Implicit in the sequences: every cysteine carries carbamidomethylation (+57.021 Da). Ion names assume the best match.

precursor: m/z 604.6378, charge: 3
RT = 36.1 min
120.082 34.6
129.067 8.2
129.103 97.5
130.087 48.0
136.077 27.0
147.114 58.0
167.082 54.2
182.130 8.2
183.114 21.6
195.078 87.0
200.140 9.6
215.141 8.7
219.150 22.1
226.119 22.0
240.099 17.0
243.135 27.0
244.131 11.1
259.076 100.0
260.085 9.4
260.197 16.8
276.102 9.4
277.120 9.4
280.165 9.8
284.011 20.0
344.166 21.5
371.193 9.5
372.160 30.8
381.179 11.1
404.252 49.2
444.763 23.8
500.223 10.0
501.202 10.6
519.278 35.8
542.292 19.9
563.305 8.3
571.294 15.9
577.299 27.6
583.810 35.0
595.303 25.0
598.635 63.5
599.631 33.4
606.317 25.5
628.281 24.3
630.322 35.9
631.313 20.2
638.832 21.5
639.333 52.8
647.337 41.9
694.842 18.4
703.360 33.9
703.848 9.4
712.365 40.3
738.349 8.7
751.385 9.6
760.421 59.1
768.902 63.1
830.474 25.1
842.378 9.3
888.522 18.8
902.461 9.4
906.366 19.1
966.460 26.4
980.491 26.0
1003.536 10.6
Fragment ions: y1 = 147.114, y2 = 260.197, y4 = 404.252, y5 = 519.278, y6 = 647.337, y7 = 760.421, y8 = 888.522, y8++ = 444.763, y9 = 1003.536, y10++ = 583.810, y12++ = 712.365, y13++ = 768.902, b2 = 276.102, y1-H2O = 129.103, y1-NH3 = 130.087, y11-H2O++ = 638.832, y11-NH3++ = 639.333, y12-H2O++ = 703.360, y12-NH3++ = 703.848, b2-NH3 = 259.076, b3-NH3 = 372.160, b4-H2O = 500.223, b4-NH3 = 501.202, b5-H2O = 628.281, b7-H2O = 906.366, parent-H2O+++ = 598.635, int LE-CO = 215.141, int LE = 243.135, int DK = 244.131, int LEQ = 371.193, imm Y = 136.077
Best hit: QM[+15.9949]LEQYDKLQDGSIK (99%)
PTMs: oxidation on M2
Intensity explained: 60%
Protein: Protein-L-isoaspartate(D-aspartate) O-methyltransferase (PCMT1, P22061)
Residues: 190-204
Taxon: Homo sapiens
Precursor neutral mass: 1810.892 Da

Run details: Sample source (organism): Homo sapiens. Ion dissociation was performed by HCD.